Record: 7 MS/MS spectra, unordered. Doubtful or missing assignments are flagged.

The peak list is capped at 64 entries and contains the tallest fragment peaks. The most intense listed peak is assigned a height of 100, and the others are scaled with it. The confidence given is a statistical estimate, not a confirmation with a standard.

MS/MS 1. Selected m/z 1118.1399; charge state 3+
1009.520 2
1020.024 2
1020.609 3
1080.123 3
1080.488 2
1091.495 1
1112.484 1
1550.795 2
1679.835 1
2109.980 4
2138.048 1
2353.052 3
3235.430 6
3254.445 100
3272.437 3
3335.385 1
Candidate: RRPGASPTGETPTIEEGEEDEDEAS(ph)EAEGAR 60%
What each peak is: 1009.52 = b10, 1112.48 = prec-NH3^3+, 1550.80 = b15, 1679.84 = b16, 2109.98 = b20

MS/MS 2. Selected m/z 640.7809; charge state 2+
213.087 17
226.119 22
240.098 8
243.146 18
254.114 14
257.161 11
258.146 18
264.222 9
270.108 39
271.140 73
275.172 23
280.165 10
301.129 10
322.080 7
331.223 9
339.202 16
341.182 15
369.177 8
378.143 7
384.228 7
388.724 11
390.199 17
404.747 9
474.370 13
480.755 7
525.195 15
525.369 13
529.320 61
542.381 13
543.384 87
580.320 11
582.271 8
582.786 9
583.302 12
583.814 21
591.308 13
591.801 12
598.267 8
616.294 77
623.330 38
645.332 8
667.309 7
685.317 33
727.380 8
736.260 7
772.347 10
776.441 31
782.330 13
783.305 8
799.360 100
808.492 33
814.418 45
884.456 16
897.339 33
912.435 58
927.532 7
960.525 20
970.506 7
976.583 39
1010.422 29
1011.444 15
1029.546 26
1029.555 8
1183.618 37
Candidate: GNVLNS(ph)PEDQK 99%
What each peak is: 243.15 = a3, 254.11 = b3-NH3, 257.16 = y2-H2O, 258.15 = y2-NH3, 271.14 = b3, 275.17 = y2, 384.23 = b4, 390.20 = y3, 591.80 = prec-H3PO4^2+, 616.29 = y5, 685.32 = y6-H3PO4, 783.31 = y6, 799.36 = y7-H3PO4, 897.34 = y7, 912.44 = y8-H3PO4, 1010.42 = y8

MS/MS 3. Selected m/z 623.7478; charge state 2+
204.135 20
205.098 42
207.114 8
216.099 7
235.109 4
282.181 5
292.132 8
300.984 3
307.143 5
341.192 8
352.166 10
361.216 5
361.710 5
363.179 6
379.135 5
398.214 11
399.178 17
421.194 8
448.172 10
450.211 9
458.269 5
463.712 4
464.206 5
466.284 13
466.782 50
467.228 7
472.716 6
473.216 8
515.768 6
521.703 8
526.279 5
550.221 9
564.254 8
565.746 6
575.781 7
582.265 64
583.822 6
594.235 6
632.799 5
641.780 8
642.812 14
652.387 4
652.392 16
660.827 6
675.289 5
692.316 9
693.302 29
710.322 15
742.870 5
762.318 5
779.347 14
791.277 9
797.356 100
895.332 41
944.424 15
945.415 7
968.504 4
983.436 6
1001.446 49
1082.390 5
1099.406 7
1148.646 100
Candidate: FGFSQDS(ph)GHGK 99%
What each peak is: 204.14 = y2, 205.10 = b2, 207.11 = internal-FS-CO, 216.10 = internal-SQ, 235.11 = internal-FS, 292.13 = internal-GFS, 341.19 = y3, 352.17 = b3, 398.21 = y4, 399.18 = y8-H3PO4^2+, 421.19 = b4-H2O, 448.17 = y8^2+, 467.23 = y5-H3PO4, 472.72 = y9-H3PO4^2+, 521.70 = y9^2+, 550.22 = y10^2+, 582.27 = y6-H3PO4, 710.32 = y7-H3PO4, 791.28 = y7-NH3, 797.36 = y8-H3PO4, 895.33 = y8, 944.42 = y9-H3PO4, 1001.45 = y10-H3PO4, 1082.39 = b10-H2O, 1099.41 = y10

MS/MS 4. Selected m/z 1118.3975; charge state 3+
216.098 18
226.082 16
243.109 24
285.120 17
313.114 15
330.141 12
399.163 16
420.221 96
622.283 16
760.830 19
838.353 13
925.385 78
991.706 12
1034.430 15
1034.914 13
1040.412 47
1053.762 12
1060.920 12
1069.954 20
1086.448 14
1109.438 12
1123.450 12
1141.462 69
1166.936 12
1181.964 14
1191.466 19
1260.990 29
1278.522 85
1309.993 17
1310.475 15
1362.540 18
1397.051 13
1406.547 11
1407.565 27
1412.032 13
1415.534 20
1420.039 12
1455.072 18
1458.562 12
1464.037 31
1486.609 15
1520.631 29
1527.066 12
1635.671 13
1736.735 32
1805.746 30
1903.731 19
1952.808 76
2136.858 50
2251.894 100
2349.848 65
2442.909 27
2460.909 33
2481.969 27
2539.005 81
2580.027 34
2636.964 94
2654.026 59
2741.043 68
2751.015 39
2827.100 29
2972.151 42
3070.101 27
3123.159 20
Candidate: NAGSSSDGTEDS(ph)DFS(ph)TDLEHTDSSESDGTSR 45%; NAGSSSDGT(ph)EDSDFS(ph)TDLEHTDSSESDGTSR 30%; NAGSSS(ph)DGTEDSDFS(ph)TDLEHTDSSESDGTSR 5%; NAGSSSDGTEDS(ph)DFST(ph)DLEHTDSSESDGTSR 5%
The site of the modification is ambiguous.
What each peak is (first sequence): 216.10 = internal-AGS, 226.08 = b3-NH3, 243.11 = b3, 313.11 = b4-NH3, 330.14 = b4, 399.16 = b5-H2O, 420.22 = y4, 622.28 = y6, 760.83 = y14^2+, 838.35 = y8, 925.39 = y9, 1034.43 = y19-H3PO4^2+, 1040.41 = y10, 1123.45 = y11-H2O, 1141.46 = y11, 1278.52 = y12, 1407.57 = y13, 1420.04 = y26-H3PO4^2+, 1520.63 = y14, 1635.67 = y15, 1736.74 = y16, 1805.75 = y17-H3PO4, 1903.73 = y17, 1952.81 = y18-H3PO4, 2349.85 = y21-H3PO4, 2636.96 = y24-H3PO4, 3070.10 = y29-H3PO4

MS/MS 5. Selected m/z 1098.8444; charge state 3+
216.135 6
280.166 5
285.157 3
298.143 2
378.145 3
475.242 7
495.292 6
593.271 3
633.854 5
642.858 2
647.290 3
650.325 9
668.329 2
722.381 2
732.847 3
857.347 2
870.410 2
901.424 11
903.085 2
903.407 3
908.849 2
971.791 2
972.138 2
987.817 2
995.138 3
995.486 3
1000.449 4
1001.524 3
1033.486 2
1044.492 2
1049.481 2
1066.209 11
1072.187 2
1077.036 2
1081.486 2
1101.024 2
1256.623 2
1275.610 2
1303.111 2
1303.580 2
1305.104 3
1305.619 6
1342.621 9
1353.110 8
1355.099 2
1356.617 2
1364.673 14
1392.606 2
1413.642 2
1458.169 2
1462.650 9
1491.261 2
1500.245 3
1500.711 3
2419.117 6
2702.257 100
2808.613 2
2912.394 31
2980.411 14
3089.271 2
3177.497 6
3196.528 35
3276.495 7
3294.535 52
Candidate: SKS(ph)PIPGQGYLGTERPSSVSSVHSEGDYHR 55%
What each peak is: 216.14 = b2, 285.16 = b3-H3PO4, 378.15 = internal-S(ph)PI, 475.24 = y3, 495.29 = b5-H3PO4, 593.27 = b5, 647.29 = y5, 1081.49 = y9-H2O, 1303.11 = y24^2+, 1342.62 = y25-H2O^2+, 2702.26 = y25, 2912.39 = y27, 3294.54 = prec

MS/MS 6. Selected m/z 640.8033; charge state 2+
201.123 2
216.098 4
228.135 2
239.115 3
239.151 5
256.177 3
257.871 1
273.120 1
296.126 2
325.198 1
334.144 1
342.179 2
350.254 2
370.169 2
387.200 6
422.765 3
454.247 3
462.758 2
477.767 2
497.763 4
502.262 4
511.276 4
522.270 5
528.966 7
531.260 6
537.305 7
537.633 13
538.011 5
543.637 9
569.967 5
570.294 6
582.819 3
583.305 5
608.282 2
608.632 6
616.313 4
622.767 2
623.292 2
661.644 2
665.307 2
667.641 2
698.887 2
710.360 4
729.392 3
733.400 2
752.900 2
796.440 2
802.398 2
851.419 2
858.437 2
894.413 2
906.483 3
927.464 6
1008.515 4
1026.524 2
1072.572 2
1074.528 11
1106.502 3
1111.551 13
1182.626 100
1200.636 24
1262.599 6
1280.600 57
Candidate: VRS(ph)EITQPDR 90%
What each peak is: 239.15 = b2-NH3, 256.18 = b2, 273.12 = y2-NH3, 325.20 = b3-H3PO4, 370.17 = y3-NH3, 387.20 = y3, 454.25 = b4-H3PO4, 616.31 = y5, 665.31 = b5, 729.39 = y6, 796.44 = b7-H3PO4, 858.44 = y7, 894.41 = b7, 927.46 = y8-H3PO4, 1008.52 = b9-H3PO4, 1106.50 = b9, 1280.60 = prec

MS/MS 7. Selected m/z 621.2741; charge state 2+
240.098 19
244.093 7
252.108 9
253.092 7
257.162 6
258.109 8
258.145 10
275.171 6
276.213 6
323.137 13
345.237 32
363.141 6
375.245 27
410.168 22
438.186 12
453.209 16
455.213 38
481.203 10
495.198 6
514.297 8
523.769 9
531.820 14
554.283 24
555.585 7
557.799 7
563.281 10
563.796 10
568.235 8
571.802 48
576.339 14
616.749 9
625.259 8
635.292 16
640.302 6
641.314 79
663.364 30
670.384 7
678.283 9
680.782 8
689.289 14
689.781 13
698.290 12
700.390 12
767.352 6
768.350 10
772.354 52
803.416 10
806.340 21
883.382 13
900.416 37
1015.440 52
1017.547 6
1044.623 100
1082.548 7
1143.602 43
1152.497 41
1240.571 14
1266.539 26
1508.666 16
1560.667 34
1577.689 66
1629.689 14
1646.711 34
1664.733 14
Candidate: (pyro)-QTQS(ph)ASSTLQK 70%; (pyro)-QT(ph)QSASSTLQK 20%
The site of the modification is ambiguous.
What each peak is (first sequence): 257.16 = y2-H2O, 258.15 = y2-NH3, 275.17 = y2, 323.14 = b3-H2O, 410.17 = b4-H3PO4, 481.20 = b5-H3PO4, 568.24 = b6-H3PO4, 576.34 = y5, 663.36 = y6, 803.42 = y8-H3PO4, 883.38 = y8-H2O

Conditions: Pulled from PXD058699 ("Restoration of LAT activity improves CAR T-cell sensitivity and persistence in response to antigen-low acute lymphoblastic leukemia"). Sample from Homo sapiens. The digest was prepared with trypsin. MS instrument: Q Exactive HF-X. Multiply charged fragments may be listed at their singly charged m/z, since the data were charge-deconvoluted.